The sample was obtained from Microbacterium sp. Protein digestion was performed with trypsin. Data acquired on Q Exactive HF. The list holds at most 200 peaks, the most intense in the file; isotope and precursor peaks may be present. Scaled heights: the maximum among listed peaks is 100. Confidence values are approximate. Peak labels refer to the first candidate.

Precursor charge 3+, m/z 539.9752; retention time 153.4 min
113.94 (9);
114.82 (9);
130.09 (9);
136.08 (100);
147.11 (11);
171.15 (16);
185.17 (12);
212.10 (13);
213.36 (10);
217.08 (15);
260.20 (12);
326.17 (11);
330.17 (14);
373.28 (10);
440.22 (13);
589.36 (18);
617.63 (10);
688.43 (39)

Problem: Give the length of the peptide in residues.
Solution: It contains 14 residues.

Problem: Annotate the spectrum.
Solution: imm. Y at 136.08, y6 at 688.43, y5 at 589.36, internal SE at 217.08, internal SEL at 330.17, b2 at 212.10, b4 at 440.22, y2 at 260.20, y1 at 147.11, internal PDL at 326.17, y3 at 373.28, y1-NH3 at 130.09

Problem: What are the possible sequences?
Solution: NPDLITYLVSELLK 99%

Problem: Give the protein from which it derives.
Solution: Probable malate:quinone oxidoreductase (mqo, A0A4Y4B1B1, Microbacterium maritypicum), residues 351 to 364.

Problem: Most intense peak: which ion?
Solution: The identity of the m/z 136.08 peak is imm. Y: the immonium ion of tyrosine.